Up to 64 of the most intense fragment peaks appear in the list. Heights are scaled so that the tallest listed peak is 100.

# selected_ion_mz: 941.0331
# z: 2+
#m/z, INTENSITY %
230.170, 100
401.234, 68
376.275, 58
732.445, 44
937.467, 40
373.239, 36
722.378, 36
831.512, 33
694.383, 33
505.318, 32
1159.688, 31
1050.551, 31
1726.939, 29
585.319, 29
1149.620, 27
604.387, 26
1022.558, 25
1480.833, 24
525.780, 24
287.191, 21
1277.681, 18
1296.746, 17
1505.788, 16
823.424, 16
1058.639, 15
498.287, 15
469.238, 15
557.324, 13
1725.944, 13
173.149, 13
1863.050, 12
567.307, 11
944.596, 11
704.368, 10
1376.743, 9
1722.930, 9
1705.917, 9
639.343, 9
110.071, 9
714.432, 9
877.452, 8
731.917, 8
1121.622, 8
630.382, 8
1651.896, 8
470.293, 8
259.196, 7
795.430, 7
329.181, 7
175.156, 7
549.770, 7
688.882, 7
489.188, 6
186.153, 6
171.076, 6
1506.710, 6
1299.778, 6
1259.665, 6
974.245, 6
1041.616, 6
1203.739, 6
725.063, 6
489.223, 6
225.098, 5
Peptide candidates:
#1 [TMT6plex]-GNPSHTNLVQVEK[TMT6plex] - 99%
PTMs: a TMT 6/10/11-plex tag on the N-terminus and a TMT 6/10/11-plex tag on K13 | Chemical formula: C76[13C]8H139N21[15N]2O25 | Precursor error: -0.3 ppm | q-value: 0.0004 | Stretches of unproven order: none
Labelled peaks: 110.071 -> imm(H) | 225.098 -> internal SH | 230.170 -> whole tag | 259.196 -> a1 | 287.191 -> b1 | 329.181 -> internal TNL | 373.239 -> a2 | 376.275 -> y1 | 401.234 -> b2 | 469.238 -> b7^2+ | 470.293 -> a3 | 498.287 -> b3 | 505.318 -> y2 | 525.780 -> b8^2+ | 557.324 -> a4 | 567.307 -> b4-H2O | 585.319 -> b4 | 604.387 -> y3 | 639.343 -> b10^2+ | 688.882 -> b11^2+ | 694.383 -> a5 | 704.368 -> b5-H2O | 714.432 -> y4-H2O | 722.378 -> b5 | 731.917 -> y11-H2O^2+ | 732.445 -> y4 | 795.430 -> a6 | 823.424 -> b6 | 831.512 -> y5 | 937.467 -> b7 | 944.596 -> y6 | 1022.558 -> a8 | 1041.616 -> y7-NH3 | 1050.551 -> b8 | 1058.639 -> y7 | 1121.622 -> a9 | 1149.620 -> b9 | 1159.688 -> y8 | 1259.665 -> b10-H2O | 1277.681 -> b10 | 1296.746 -> y9 | 1376.743 -> b11 | 1480.833 -> y11 | 1505.788 -> b12

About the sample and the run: Proteolytic enzyme: trypsin. Measured on Orbitrap Fusion Lumos.